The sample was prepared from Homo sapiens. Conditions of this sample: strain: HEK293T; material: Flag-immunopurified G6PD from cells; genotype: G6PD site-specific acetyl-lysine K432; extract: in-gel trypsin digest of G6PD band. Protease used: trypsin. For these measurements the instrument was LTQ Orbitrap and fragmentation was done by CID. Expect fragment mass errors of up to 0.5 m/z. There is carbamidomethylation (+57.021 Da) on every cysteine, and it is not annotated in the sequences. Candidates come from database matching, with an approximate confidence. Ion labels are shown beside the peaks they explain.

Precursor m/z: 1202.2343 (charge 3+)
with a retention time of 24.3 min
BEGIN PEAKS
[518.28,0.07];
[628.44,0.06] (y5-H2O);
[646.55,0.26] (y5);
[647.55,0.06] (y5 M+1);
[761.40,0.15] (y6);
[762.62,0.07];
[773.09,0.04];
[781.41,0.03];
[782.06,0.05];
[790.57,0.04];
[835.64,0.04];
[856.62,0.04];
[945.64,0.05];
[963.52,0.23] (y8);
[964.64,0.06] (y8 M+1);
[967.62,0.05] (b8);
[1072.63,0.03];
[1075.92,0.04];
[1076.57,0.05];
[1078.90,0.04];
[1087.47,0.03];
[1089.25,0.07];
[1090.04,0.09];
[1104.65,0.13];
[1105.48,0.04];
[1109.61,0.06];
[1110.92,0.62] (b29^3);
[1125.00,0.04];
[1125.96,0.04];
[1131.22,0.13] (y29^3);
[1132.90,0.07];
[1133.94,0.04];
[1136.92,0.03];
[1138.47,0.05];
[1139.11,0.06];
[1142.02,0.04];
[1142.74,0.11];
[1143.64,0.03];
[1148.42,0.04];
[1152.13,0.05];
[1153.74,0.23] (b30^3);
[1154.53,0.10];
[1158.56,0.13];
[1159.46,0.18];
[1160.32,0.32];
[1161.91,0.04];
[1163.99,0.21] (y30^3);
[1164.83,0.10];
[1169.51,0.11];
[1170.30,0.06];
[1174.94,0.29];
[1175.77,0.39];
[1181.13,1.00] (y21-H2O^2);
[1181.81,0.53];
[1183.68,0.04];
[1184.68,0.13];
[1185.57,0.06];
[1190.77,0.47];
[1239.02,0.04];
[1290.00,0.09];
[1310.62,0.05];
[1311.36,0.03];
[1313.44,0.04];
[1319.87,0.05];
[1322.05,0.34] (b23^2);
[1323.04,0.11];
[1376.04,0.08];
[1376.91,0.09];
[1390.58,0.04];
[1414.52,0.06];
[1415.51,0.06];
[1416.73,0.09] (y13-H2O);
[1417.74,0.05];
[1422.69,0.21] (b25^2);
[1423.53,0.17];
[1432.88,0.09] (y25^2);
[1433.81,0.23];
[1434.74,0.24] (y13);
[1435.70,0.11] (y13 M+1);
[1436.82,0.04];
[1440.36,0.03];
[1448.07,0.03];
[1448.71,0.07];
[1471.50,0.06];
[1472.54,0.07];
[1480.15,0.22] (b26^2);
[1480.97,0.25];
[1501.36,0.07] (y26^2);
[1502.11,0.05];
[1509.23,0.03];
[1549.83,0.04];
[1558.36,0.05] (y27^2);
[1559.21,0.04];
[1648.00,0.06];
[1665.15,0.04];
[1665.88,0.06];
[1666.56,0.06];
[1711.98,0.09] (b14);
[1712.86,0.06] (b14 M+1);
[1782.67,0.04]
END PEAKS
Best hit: DVM(ox)QNHLLQMLCLVAMEKPASTN(deam)SDDVRDEK (prob. 70%); or DVM(ox)QNHLLQ(deam)MLCLVAMEKPASTNSDDVRDEK (prob. 15%)
From protein: Glucose-6-phosphate 1-dehydrogenase (G6PD, P11413)
Species: Homo sapiens